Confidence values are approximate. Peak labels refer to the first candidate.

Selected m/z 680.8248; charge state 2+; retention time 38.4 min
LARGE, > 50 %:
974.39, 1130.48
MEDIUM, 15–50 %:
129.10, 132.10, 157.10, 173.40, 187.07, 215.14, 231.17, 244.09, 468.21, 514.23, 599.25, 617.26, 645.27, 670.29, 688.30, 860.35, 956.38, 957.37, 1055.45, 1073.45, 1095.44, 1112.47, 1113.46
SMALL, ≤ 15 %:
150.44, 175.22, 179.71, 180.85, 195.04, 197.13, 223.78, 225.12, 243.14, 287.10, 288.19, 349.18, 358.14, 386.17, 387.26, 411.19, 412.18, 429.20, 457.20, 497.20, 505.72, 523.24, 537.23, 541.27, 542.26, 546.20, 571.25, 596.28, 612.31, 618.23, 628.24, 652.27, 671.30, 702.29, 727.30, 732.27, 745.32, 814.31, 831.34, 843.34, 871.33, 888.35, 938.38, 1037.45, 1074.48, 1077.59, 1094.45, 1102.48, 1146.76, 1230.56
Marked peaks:
132.10  y1
231.17  y2
288.19  y3
387.26  y4
243.14  b2
429.20  b4
617.26  b6
688.30  b7
745.32  b8
860.35  b9
974.39  b10
1073.45  b11
1130.48  b12
225.12  b2-18
411.19  b4-18
468.21  b5-18
599.25  b6-18
670.29  b7-18
727.30  b8-18
956.38  b10-18
957.37  b10-17
1055.45  b11-18
1112.47  b12-18
1113.46  b12-17
215.14  a2
1102.48  a12
129.10  int(VG-28)
157.10  int(VG)
187.07  int(GE)
244.09  int(GEG)
287.10  int(GDN)
358.14  int(AGDN)
386.17  int(GDNV)
Best hit: ELGEGMAGDNVGVL
Assignment confidence: 0.99
Mods: none | Calculated monoisotopic mass: 1359.6340 Da | Backbone bonds with an ion: 10 of 13 | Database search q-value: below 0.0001 | Protein's organism: Ferrimicrobium acidiphilum | Observed mass: 1359.635 Da | Specificity: one end was not made by the enzyme | Stretches of unproven order: E1-L2, G3-E4, G5-M6

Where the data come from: The sample material stems from Ferrimicrobium acidiphilum DSM 19497. The sample: run type: fraction series; strain: DSM 19497; material: cells; fraction: basic reverse phase fraction 05. Digestion: trypsin. Peptides were fragmented with HCD and the spectra were recorded on Orbitrap Fusion.